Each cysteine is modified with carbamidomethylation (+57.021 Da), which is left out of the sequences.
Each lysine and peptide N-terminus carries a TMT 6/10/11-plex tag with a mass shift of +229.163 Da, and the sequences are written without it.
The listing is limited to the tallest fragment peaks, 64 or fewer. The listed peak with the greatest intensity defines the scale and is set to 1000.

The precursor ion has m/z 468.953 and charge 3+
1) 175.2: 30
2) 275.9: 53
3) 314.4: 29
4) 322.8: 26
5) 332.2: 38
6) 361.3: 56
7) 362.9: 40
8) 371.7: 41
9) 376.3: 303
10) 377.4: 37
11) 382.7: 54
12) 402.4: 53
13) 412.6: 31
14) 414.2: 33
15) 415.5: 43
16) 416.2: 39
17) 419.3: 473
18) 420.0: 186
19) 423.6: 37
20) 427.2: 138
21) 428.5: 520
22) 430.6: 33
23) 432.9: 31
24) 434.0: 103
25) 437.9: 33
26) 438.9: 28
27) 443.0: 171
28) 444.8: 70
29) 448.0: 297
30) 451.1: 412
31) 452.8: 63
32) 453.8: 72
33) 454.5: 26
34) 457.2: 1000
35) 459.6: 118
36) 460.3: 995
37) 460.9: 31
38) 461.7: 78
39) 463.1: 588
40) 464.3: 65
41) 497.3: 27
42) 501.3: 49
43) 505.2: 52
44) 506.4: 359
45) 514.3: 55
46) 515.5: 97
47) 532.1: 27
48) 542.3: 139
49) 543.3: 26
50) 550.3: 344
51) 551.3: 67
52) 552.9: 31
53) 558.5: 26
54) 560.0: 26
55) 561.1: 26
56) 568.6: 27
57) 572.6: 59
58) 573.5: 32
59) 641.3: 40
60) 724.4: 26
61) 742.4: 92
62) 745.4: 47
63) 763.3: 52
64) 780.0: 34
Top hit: QPSVTISSK
Confidence: 0.98
Next best: none
Elemental formula: C56[13C]8H111N13[15N]2O19
Calculated monoisotopic mass: 1403.8390 Da
Matched intensity: 34%
Cleavages seen: 5 of 8
Protein match: Neurofilament medium polypeptide (Nefm, P08553)
Taxon: Mus musculus
Order taken from the database: Q1-S3
Peak labels:
  332.2 y4^2
  376.3 y1
  377.4 y1 M+1
  382.7 y5^2
  419.3 b6-H2O^2
  427.2 a2
  428.5 b6^2
  506.4 b8-H2O^2
  514.3 a3
  515.5 b8^2 or y8-H2O^2
  542.3 b3
  543.3 b3 M+1
  550.3 y3
  551.3 y3 M+1
  641.3 b4
  742.4 b5

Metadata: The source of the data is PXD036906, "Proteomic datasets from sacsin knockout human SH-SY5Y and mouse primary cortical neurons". Sample: Mus musculus. Proteins were proteolysed with trypsin. The fragmentation method was CID. Fragment masses are of low resolution, good to about 0.5 m/z.